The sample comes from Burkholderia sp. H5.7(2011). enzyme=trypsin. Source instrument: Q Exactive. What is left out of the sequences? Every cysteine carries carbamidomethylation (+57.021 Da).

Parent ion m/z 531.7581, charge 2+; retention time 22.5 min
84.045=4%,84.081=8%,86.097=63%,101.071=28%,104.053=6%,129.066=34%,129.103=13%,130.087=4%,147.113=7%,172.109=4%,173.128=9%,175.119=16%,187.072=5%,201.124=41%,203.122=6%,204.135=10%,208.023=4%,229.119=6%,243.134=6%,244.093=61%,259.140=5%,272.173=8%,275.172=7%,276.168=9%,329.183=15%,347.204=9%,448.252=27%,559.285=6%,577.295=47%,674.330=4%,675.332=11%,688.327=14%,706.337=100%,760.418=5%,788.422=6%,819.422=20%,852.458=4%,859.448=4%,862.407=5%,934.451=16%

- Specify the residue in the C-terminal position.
  Arginine, R.

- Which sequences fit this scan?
  GADIEETATR [99%]

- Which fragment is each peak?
  706.337  y6
86.097  imm L/I
244.093  b3
577.295  y5
201.124  int DI-CO
129.066  b2
101.071  a2
448.252  y4
819.422  y7
175.119  y1
934.451  y8
688.327  y6-H2O
276.168  y2
347.204  y3
229.119  int DI
559.285  y5-H2O
243.134  int IE
187.072  int AD
259.140  y2-NH3
84.045  imm E-H2O

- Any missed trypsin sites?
  None.